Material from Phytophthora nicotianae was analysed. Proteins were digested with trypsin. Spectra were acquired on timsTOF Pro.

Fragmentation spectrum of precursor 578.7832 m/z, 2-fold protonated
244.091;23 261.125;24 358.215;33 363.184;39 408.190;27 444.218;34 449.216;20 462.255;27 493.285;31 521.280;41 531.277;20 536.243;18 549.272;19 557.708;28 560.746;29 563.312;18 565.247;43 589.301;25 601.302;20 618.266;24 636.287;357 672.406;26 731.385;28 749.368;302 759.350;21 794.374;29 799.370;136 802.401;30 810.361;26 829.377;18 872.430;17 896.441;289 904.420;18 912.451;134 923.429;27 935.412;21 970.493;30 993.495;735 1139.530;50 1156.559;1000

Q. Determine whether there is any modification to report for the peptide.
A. None to report.

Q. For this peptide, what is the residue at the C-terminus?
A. Residue: lysine (K).

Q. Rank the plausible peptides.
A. {"YPFIASDSEK": "very high"}

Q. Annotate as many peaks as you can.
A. b2 261.13 | PFI internal 358.22 | y3 363.18 | b3 408.19 | a4 493.29 | b4 521.28 | y5 565.25 | y6-H2O 618.27 | y6 636.29 | y7 749.37 | b7 794.37 | y8 896.44 | y9 993.50 | parent 1156.56

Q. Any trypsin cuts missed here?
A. Missed sites: 0.